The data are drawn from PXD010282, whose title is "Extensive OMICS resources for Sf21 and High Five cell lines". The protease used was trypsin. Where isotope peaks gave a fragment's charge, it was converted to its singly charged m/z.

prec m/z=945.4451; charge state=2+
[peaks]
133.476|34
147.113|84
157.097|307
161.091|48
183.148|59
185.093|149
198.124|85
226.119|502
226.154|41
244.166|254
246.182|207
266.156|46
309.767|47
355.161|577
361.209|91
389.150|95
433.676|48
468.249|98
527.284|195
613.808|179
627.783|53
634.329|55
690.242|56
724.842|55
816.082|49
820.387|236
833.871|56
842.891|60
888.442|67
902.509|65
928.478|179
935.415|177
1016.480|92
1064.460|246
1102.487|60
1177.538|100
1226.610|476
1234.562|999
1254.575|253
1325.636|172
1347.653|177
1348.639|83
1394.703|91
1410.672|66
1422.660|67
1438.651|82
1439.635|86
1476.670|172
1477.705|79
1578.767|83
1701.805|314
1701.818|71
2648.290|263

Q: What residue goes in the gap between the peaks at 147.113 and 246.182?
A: The interval measures 99.069 and matches valine (V), residue mass 99.068.

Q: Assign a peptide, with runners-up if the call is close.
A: STPQELGLEDGEC[Carbamidomethyl]IDVK [almost certain, 99%]

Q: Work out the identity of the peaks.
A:
m/z 147.113: y(1)+
m/z 161.091: a(2)+
m/z 246.182: y(2)+
m/z 355.161: int PQE
m/z 361.209: y(3)+
m/z 389.150: int C[Carbamidomethyl]ID
m/z 468.249: int PQEL
m/z 634.329: y(5)+
m/z 820.387: y(7)+
m/z 842.891: y(15)-NH3++
m/z 935.415: y(8)+
m/z 1064.460: y(9)+
m/z 1177.538: y(10)+
m/z 1234.562: y(11)+
m/z 1347.653: y(12)+
m/z 1476.670: y(13)+
m/z 1701.805: y(15)+